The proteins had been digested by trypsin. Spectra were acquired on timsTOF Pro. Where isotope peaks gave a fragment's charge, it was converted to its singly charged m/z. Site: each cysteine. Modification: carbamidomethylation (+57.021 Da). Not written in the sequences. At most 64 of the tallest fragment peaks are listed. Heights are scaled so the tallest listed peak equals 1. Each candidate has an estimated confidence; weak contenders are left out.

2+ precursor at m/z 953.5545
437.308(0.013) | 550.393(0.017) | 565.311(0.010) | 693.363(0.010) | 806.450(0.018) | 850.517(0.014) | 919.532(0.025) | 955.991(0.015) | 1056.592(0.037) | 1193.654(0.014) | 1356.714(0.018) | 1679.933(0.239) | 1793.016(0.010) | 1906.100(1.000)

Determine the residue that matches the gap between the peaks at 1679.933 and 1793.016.
The gap comes to 113.083. The residue that fits is leucine or isoleucine (L/I), residue mass 113.084.

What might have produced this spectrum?
* LLPLIYHHLLQAGYVR (very strong, 99%)

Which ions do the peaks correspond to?
* 437.31 = b4
* 550.39 = b5
* 565.31 = y5
* 693.36 = y6
* 806.45 = y7
* 850.52 = b7
* 919.53 = y8
* 1056.59 = y9
* 1193.65 = y10
* 1356.71 = y11
* 1679.93 = y14
* 1793.02 = y15
* 1906.10 = p